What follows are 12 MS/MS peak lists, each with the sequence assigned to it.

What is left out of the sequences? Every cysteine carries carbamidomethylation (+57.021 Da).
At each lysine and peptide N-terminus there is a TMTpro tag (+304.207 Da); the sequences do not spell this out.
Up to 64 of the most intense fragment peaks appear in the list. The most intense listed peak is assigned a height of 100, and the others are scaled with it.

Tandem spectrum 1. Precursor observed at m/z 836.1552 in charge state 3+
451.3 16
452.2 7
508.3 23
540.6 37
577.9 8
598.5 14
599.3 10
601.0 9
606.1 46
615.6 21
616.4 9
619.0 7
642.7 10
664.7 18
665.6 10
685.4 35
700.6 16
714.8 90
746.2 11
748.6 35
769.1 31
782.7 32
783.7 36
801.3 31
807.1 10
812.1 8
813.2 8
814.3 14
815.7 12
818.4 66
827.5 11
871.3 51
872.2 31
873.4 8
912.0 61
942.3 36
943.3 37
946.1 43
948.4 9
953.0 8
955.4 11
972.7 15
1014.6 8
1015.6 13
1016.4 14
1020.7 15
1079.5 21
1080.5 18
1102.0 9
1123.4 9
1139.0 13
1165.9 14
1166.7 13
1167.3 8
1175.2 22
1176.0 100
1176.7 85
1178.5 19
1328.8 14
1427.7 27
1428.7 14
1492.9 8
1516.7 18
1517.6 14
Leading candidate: YKDTIVVHAGESFK [0.99]
What each peak is:
451.3 16 y1 or b2++
452.2 7 none
508.3 23 b3++
540.6 37 y7++
577.9 8 none
598.5 14 none
599.3 10 none
601.0 9 none
606.1 46 none
615.6 21 none
616.4 9 none
619.0 7 none
642.7 10 none
664.7 18 b6++
665.6 10 none
685.4 35 y3
700.6 16 none
714.8 90 b7++
746.2 11 y11++
748.6 35 none
769.1 31 none
782.7 32 b8++
783.7 36 none
801.3 31 none
807.1 10 none
812.1 8 none
813.2 8 none
814.3 14 y4
815.7 12 none
818.4 66 b9++
827.5 11 none
871.3 51 y5
872.2 31 y5 M+1
873.4 8 none
912.0 61 b11++
942.3 36 y6
943.3 37 none
946.1 43 b12-H2O++
948.4 9 none
953.0 8 none
955.4 11 b12++
972.7 15 none
1014.6 8 none
1015.6 13 none
1016.4 14 none
1020.7 15 none
1079.5 21 y7
1080.5 18 y7 M+1
1102.0 9 none
1123.4 9 none
1139.0 13 none
1165.9 14 none
1166.7 13 none
1167.3 8 none
1175.2 22 none
1176.0 100 none
1176.7 85 none
1178.5 19 y8
1328.8 14 b6
1427.7 27 b7
1428.7 14 b7 M+1
1492.9 8 none
1516.7 18 none
1517.6 14 none

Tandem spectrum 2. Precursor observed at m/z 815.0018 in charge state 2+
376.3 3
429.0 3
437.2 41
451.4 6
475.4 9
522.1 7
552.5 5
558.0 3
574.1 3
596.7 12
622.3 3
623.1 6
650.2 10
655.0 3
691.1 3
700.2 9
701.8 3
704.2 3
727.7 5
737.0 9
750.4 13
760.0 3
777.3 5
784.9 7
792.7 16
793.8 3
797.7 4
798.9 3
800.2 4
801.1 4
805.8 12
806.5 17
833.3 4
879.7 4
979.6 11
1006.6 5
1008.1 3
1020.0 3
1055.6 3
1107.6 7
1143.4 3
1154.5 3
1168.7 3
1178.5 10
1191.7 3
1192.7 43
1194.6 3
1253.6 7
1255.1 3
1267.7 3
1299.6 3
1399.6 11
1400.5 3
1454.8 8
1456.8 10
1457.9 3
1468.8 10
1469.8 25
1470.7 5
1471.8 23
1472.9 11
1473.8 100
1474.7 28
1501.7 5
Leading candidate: GVLKADYVR [0.99]
What each peak is:
376.3 3 none
429.0 3 none
437.2 41 y3
451.4 6 none
475.4 9 none
522.1 7 none
552.5 5 none
558.0 3 none
574.1 3 none
596.7 12 b6++
622.3 3 none
623.1 6 none
650.2 10 none
655.0 3 none
691.1 3 none
700.2 9 none
701.8 3 none
704.2 3 none
727.7 5 none
737.0 9 none
750.4 13 none
760.0 3 none
777.3 5 none
784.9 7 none
792.7 16 none
793.8 3 none
797.7 4 none
798.9 3 none
800.2 4 none
801.1 4 none
805.8 12 parent-H2O++
806.5 17 none
833.3 4 none
879.7 4 none
979.6 11 none
1006.6 5 b4
1008.1 3 none
1020.0 3 none
1055.6 3 y6
1107.6 7 none
1143.4 3 none
1154.5 3 none
1168.7 3 y7
1178.5 10 none
1191.7 3 none
1192.7 43 b6
1194.6 3 none
1253.6 7 none
1255.1 3 none
1267.7 3 y8
1299.6 3 none
1399.6 11 none
1400.5 3 none
1454.8 8 b8
1456.8 10 none
1457.9 3 none
1468.8 10 none
1469.8 25 none
1470.7 5 none
1471.8 23 none
1472.9 11 none
1473.8 100 none
1474.7 28 none
1501.7 5 none

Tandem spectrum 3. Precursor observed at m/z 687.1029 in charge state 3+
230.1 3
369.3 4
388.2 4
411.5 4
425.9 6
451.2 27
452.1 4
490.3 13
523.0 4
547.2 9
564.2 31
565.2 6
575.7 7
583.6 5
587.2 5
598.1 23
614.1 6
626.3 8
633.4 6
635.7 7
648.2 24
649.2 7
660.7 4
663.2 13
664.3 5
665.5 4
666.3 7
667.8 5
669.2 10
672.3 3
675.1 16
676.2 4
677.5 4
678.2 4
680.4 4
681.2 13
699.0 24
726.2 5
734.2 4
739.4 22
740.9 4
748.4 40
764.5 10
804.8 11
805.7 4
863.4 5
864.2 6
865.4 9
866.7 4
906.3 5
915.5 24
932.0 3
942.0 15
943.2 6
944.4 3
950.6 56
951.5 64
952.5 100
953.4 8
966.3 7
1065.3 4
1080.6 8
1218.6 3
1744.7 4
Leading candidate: KIENTTTVLK [0.99]
What each peak is:
230.1 3 none
369.3 4 b1++
388.2 4 none
411.5 4 none
425.9 6 b2++
451.2 27 y1
452.1 4 y1 M+1
490.3 13 b3++
523.0 4 none
547.2 9 b4++ or y2-NH3
564.2 31 y2
565.2 6 y2 M+1
575.7 7 none
583.6 5 none
587.2 5 none
598.1 23 b5++
614.1 6 none
626.3 8 none
633.4 6 none
635.7 7 none
648.2 24 b6++
649.2 7 none
660.7 4 none
663.2 13 y3
664.3 5 y3 M+1
665.5 4 none
666.3 7 none
667.8 5 none
669.2 10 none
672.3 3 none
675.1 16 none
676.2 4 none
677.5 4 none
678.2 4 none
680.4 4 none
681.2 13 parent-H2O+++
699.0 24 b7++
726.2 5 none
734.2 4 none
739.4 22 b8-H2O++
740.9 4 none
748.4 40 b8++
764.5 10 y4
804.8 11 b9++
805.7 4 none
863.4 5 none
864.2 6 none
865.4 9 y5
866.7 4 none
906.3 5 none
915.5 24 none
932.0 3 none
942.0 15 none
943.2 6 none
944.4 3 none
950.6 56 none
951.5 64 a3
952.5 100 none
953.4 8 none
966.3 7 none
1065.3 4 none
1080.6 8 y7
1218.6 3 none
1744.7 4 none

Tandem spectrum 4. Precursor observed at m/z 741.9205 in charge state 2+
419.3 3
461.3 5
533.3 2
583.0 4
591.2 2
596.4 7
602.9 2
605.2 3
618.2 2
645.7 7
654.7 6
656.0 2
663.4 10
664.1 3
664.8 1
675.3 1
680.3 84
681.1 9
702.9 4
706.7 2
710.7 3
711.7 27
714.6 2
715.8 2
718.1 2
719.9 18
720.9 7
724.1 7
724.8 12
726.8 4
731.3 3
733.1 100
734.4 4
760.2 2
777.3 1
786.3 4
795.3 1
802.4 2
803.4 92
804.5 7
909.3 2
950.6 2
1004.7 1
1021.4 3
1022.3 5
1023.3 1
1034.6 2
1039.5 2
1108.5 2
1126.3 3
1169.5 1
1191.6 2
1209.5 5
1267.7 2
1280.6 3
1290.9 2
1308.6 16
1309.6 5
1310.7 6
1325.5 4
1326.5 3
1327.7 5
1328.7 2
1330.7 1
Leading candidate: RLNDFASTVR [0.99]
What each peak is:
419.3 3 none
461.3 5 b1
533.3 2 none
583.0 4 none
591.2 2 none
596.4 7 none
602.9 2 none
605.2 3 none
618.2 2 none
645.7 7 none
654.7 6 none
656.0 2 none
663.4 10 y6-NH3
664.1 3 none
664.8 1 none
675.3 1 none
680.3 84 y6
681.1 9 y6 M+1
702.9 4 none
706.7 2 none
710.7 3 none
711.7 27 none
714.6 2 none
715.8 2 none
718.1 2 none
719.9 18 none
720.9 7 none
724.1 7 none
724.8 12 none
726.8 4 none
731.3 3 none
733.1 100 parent-H2O++
734.4 4 none
760.2 2 none
777.3 1 none
786.3 4 b4-NH3
795.3 1 none
802.4 2 none
803.4 92 b4
804.5 7 b4 M+1
909.3 2 none
950.6 2 none
1004.7 1 none
1021.4 3 b6
1022.3 5 none
1023.3 1 none
1034.6 2 none
1039.5 2 none
1108.5 2 b7
1126.3 3 none
1169.5 1 none
1191.6 2 b8-H2O
1209.5 5 b8
1267.7 2 none
1280.6 3 a9
1290.9 2 none
1308.6 16 b9
1309.6 5 b9 M+1
1310.7 6 none
1325.5 4 none
1326.5 3 none
1327.7 5 none
1328.7 2 none
1330.7 1 none

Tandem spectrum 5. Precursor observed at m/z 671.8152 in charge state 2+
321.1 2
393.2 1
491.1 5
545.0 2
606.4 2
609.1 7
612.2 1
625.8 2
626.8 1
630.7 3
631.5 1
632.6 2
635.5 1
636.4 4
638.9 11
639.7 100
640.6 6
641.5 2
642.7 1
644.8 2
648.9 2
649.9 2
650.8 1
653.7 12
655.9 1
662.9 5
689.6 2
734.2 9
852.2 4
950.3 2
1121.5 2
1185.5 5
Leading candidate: ADQDSEAM[Oxidation]R [0.90]
What each peak is:
321.1 2 none
393.2 1 y3
491.1 5 b2
545.0 2 none
606.4 2 none
609.1 7 y5
612.2 1 none
625.8 2 none
626.8 1 none
630.7 3 none
631.5 1 none
632.6 2 none
635.5 1 none
636.4 4 none
638.9 11 none
639.7 100 none
640.6 6 none
641.5 2 none
642.7 1 none
644.8 2 none
648.9 2 none
649.9 2 none
650.8 1 none
653.7 12 none
655.9 1 none
662.9 5 parent-H2O++
689.6 2 none
734.2 9 b4
852.2 4 y7
950.3 2 b6
1121.5 2 none
1185.5 5 none

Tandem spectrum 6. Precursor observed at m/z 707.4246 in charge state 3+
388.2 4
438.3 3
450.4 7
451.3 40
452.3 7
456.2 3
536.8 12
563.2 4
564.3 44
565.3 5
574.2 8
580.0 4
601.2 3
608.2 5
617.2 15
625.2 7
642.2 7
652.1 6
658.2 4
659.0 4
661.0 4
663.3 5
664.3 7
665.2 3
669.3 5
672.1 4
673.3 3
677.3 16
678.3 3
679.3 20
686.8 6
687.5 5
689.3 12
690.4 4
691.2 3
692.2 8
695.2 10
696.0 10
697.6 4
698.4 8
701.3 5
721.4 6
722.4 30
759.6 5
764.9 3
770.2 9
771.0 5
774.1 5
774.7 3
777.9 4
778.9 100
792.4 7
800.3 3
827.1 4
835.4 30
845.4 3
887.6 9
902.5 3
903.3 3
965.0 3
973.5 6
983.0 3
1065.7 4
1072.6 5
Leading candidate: QLEVAQVENQLLK [0.99]
What each peak is:
388.2 4 none
438.3 3 none
450.4 7 none
451.3 40 y1
452.3 7 y1 M+1
456.2 3 none
536.8 12 b7++
563.2 4 none
564.3 44 y2
565.3 5 y2 M+1
574.2 8 none
580.0 4 none
601.2 3 none
608.2 5 none
617.2 15 none
625.2 7 none
642.2 7 none
652.1 6 none
658.2 4 none
659.0 4 none
661.0 4 none
663.3 5 none
664.3 7 none
665.2 3 none
669.3 5 none
672.1 4 none
673.3 3 none
677.3 16 y3
678.3 3 y3 M+1
679.3 20 none
686.8 6 none
687.5 5 none
689.3 12 none
690.4 4 none
691.2 3 none
692.2 8 none
695.2 10 none
696.0 10 none
697.6 4 none
698.4 8 none
701.3 5 none
721.4 6 none
722.4 30 b10++
759.6 5 none
764.9 3 none
770.2 9 b11-H2O++
771.0 5 none
774.1 5 none
774.7 3 none
777.9 4 none
778.9 100 b11++
792.4 7 none
800.3 3 none
827.1 4 none
835.4 30 b12++
845.4 3 b5
887.6 9 none
902.5 3 none
903.3 3 none
965.0 3 none
973.5 6 b6
983.0 3 none
1065.7 4 none
1072.6 5 b7

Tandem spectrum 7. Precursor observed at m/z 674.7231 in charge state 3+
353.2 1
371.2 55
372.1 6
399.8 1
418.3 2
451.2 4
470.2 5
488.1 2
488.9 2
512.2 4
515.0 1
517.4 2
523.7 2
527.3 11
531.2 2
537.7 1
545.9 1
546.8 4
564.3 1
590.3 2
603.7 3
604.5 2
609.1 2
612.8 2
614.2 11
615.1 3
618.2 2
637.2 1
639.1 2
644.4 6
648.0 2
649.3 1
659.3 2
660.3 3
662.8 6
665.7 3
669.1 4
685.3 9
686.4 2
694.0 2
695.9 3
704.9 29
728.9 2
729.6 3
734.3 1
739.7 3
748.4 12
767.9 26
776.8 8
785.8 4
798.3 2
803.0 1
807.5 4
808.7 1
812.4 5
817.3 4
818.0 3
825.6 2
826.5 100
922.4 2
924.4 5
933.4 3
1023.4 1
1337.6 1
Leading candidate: LLIYDTSNLASGVPVR [0.99]
What each peak is:
353.2 1 none
371.2 55 y3
372.1 6 y3 M+1
399.8 1 none
418.3 2 none
451.2 4 none
470.2 5 y4
488.1 2 none
488.9 2 none
512.2 4 none
515.0 1 none
517.4 2 none
523.7 2 none
527.3 11 y5
531.2 2 none
537.7 1 none
545.9 1 none
546.8 4 none
564.3 1 none
590.3 2 none
603.7 3 b8-H2O++
604.5 2 none
609.1 2 none
612.8 2 none
614.2 11 y6
615.1 3 y6 M+1
618.2 2 none
637.2 1 none
639.1 2 none
644.4 6 b3
648.0 2 none
649.3 1 none
659.3 2 none
660.3 3 b9-H2O++
662.8 6 none
665.7 3 none
669.1 4 none
685.3 9 y7
686.4 2 y7 M+1
694.0 2 none
695.9 3 b10-H2O++
704.9 29 b10++
728.9 2 none
729.6 3 none
734.3 1 none
739.7 3 none
748.4 12 b11++
767.9 26 b12-H2O++
776.8 8 b12++
785.8 4 none
798.3 2 y8
803.0 1 none
807.5 4 b4
808.7 1 none
812.4 5 none
817.3 4 none
818.0 3 none
825.6 2 none
826.5 100 b13++
922.4 2 b5
924.4 5 b15++
933.4 3 none
1023.4 1 none
1337.6 1 none

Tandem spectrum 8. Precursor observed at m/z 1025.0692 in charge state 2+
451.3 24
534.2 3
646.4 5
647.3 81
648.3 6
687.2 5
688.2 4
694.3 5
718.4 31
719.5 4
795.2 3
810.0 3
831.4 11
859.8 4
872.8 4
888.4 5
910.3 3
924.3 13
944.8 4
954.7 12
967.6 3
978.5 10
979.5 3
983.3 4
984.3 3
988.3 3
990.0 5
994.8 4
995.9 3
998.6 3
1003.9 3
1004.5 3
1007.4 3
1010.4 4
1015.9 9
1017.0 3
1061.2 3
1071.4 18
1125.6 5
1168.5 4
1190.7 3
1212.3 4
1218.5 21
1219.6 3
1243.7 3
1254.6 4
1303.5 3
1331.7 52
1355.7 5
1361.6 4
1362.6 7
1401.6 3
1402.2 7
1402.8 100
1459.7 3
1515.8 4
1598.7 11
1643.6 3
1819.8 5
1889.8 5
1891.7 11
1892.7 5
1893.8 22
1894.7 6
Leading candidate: TQCTEFFLAPVK [0.99]
What each peak is:
451.3 24 y1
534.2 3 b2
646.4 5 none
647.3 81 y3
648.3 6 y3 M+1
687.2 5 none
688.2 4 none
694.3 5 b3
718.4 31 y4
719.5 4 y4 M+1
795.2 3 b4
810.0 3 none
831.4 11 y5
859.8 4 none
872.8 4 none
888.4 5 none
910.3 3 none
924.3 13 b5
944.8 4 none
954.7 12 none
967.6 3 none
978.5 10 y6
979.5 3 y6 M+1
983.3 4 none
984.3 3 none
988.3 3 none
990.0 5 none
994.8 4 none
995.9 3 none
998.6 3 none
1003.9 3 none
1004.5 3 none
1007.4 3 none
1010.4 4 none
1015.9 9 parent-H2O++
1017.0 3 none
1061.2 3 none
1071.4 18 b6
1125.6 5 y7
1168.5 4 none
1190.7 3 none
1212.3 4 none
1218.5 21 b7
1219.6 3 b7 M+1
1243.7 3 none
1254.6 4 y8
1303.5 3 none
1331.7 52 b8
1355.7 5 y9
1361.6 4 none
1362.6 7 none
1401.6 3 none
1402.2 7 none
1402.8 100 b9
1459.7 3 none
1515.8 4 y10
1598.7 11 b11
1643.6 3 none
1819.8 5 none
1889.8 5 none
1891.7 11 none
1892.7 5 none
1893.8 22 none
1894.7 6 none

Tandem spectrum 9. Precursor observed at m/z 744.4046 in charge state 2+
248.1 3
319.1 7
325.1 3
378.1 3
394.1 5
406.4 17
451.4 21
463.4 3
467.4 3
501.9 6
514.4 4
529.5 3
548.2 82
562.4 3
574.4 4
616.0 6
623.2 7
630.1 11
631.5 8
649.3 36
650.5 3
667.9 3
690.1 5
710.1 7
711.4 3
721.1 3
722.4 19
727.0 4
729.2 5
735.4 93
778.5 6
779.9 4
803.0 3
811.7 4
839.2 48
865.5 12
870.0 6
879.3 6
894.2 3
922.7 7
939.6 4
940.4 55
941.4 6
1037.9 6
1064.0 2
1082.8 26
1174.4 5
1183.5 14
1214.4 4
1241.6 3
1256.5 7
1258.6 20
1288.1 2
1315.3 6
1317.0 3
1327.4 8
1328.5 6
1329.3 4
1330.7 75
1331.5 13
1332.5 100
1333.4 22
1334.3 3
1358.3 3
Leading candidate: TGCSETPK [0.99]
What each peak is:
248.1 3 none
319.1 7 none
325.1 3 none
378.1 3 none
394.1 5 none
406.4 17 b1
451.4 21 y1
463.4 3 b2
467.4 3 none
501.9 6 none
514.4 4 none
529.5 3 none
548.2 82 y2
562.4 3 none
574.4 4 none
616.0 6 none
623.2 7 b3
630.1 11 none
631.5 8 y3-H2O
649.3 36 y3
650.5 3 none
667.9 3 none
690.1 5 none
710.1 7 b4
711.4 3 none
721.1 3 none
722.4 19 none
727.0 4 none
729.2 5 none
735.4 93 parent-H2O++
778.5 6 y4
779.9 4 none
803.0 3 none
811.7 4 none
839.2 48 b5
865.5 12 y5
870.0 6 none
879.3 6 none
894.2 3 none
922.7 7 none
939.6 4 none
940.4 55 b6
941.4 6 b6 M+1
1037.9 6 none
1064.0 2 none
1082.8 26 y7
1174.4 5 none
1183.5 14 none
1214.4 4 none
1241.6 3 none
1256.5 7 none
1258.6 20 none
1288.1 2 none
1315.3 6 none
1317.0 3 none
1327.4 8 none
1328.5 6 none
1329.3 4 none
1330.7 75 none
1331.5 13 none
1332.5 100 none
1333.4 22 none
1334.3 3 none
1358.3 3 none

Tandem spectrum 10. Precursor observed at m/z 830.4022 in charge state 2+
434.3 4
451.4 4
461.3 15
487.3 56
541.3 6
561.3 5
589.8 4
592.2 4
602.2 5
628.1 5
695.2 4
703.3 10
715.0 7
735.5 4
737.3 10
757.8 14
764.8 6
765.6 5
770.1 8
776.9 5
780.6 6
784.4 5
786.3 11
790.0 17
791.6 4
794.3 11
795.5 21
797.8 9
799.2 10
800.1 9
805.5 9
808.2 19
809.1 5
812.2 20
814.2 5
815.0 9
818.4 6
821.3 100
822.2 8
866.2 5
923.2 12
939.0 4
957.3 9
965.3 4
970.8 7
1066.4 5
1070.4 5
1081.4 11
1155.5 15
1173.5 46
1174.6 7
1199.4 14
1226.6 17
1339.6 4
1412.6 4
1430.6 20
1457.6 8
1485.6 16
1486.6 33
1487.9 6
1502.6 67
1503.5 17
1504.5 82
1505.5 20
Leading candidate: ECTVEFEGQTR [0.99]
What each peak is:
434.3 4 b1
451.4 4 none
461.3 15 y4
487.3 56 none
541.3 6 none
561.3 5 none
589.8 4 none
592.2 4 none
602.2 5 none
628.1 5 none
695.2 4 b3
703.3 10 none
715.0 7 none
735.5 4 none
737.3 10 y6
757.8 14 none
764.8 6 none
765.6 5 none
770.1 8 none
776.9 5 none
780.6 6 none
784.4 5 none
786.3 11 none
790.0 17 none
791.6 4 none
794.3 11 b4
795.5 21 none
797.8 9 none
799.2 10 none
800.1 9 none
805.5 9 none
808.2 19 none
809.1 5 none
812.2 20 none
814.2 5 none
815.0 9 none
818.4 6 none
821.3 100 parent-H2O++
822.2 8 none
866.2 5 y7
923.2 12 b5
939.0 4 none
957.3 9 none
965.3 4 y8
970.8 7 none
1066.4 5 y9
1070.4 5 b6
1081.4 11 none
1155.5 15 none
1173.5 46 none
1174.6 7 none
1199.4 14 b7
1226.6 17 y10
1339.6 4 none
1412.6 4 none
1430.6 20 none
1457.6 8 a10
1485.6 16 b10
1486.6 33 none
1487.9 6 none
1502.6 67 none
1503.5 17 none
1504.5 82 none
1505.5 20 none

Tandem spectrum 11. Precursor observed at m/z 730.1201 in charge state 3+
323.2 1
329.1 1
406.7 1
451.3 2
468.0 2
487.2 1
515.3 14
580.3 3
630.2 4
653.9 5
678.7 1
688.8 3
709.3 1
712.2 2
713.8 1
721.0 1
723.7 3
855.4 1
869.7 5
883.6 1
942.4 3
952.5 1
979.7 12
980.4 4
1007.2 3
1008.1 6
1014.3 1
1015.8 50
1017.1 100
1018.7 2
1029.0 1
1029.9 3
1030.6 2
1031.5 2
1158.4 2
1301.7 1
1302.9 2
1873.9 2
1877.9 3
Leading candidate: YKEEFKK [0.90]
What each peak is:
323.2 1 none
329.1 1 none
406.7 1 none
451.3 2 y1
468.0 2 none
487.2 1 none
515.3 14 b3++
580.3 3 none
630.2 4 none
653.9 5 none
678.7 1 none
688.8 3 none
709.3 1 none
712.2 2 none
713.8 1 none
721.0 1 none
723.7 3 none
855.4 1 none
869.7 5 b6++
883.6 1 none
942.4 3 none
952.5 1 none
979.7 12 none
980.4 4 none
1007.2 3 none
1008.1 6 none
1014.3 1 none
1015.8 50 none
1017.1 100 none
1018.7 2 none
1029.0 1 none
1029.9 3 none
1030.6 2 y3
1031.5 2 none
1158.4 2 none
1301.7 1 none
1302.9 2 none
1873.9 2 none
1877.9 3 none

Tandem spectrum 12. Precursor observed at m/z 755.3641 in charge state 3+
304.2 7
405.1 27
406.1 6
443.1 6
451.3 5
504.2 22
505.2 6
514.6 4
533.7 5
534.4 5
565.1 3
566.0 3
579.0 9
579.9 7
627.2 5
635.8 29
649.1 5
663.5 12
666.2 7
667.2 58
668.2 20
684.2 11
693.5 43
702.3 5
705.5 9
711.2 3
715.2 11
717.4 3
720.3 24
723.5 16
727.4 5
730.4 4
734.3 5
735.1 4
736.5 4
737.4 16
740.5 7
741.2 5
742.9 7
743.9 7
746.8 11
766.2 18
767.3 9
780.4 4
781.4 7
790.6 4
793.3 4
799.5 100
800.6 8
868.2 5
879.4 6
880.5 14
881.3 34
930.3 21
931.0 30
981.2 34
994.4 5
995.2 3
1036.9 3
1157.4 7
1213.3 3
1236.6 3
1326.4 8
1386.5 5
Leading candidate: TMEDSCELDLVYVTER [0.99]
What each peak is:
304.2 7 y2
405.1 27 y3
406.1 6 none
443.1 6 none
451.3 5 none
504.2 22 y4
505.2 6 y4 M+1
514.6 4 none
533.7 5 none
534.4 5 none
565.1 3 none
566.0 3 none
579.0 9 none
579.9 7 none
627.2 5 none
635.8 29 b8++
649.1 5 none
663.5 12 none
666.2 7 b3
667.2 58 y5
668.2 20 y5 M+1
684.2 11 b9-H2O++
693.5 43 b9++
702.3 5 none
705.5 9 none
711.2 3 none
715.2 11 none
717.4 3 none
720.3 24 none
723.5 16 none
727.4 5 none
730.4 4 none
734.3 5 none
735.1 4 none
736.5 4 none
737.4 16 none
740.5 7 none
741.2 5 none
742.9 7 none
743.9 7 none
746.8 11 none
766.2 18 y6
767.3 9 y6 M+1
780.4 4 none
781.4 7 b4
790.6 4 none
793.3 4 none
799.5 100 b11++
800.6 8 none
868.2 5 b5
879.4 6 y7
880.5 14 none
881.3 34 b12++
930.3 21 b13++ or y15++
931.0 30 none
981.2 34 b14++
994.4 5 y8
995.2 3 y8 M+1
1036.9 3 none
1157.4 7 b7
1213.3 3 none
1236.6 3 y10
1326.4 8 none
1386.5 5 none

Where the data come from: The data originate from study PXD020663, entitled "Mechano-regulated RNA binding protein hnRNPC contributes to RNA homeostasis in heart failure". The material is from Homo sapiens. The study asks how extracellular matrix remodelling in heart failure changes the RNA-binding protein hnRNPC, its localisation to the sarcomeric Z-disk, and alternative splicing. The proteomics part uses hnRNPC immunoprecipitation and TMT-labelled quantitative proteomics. Protein cleavage by trypsin. MS/MS on Orbitrap Fusion Lumos, fragmentation by CID. Expect fragment mass errors of up to 0.5 m/z.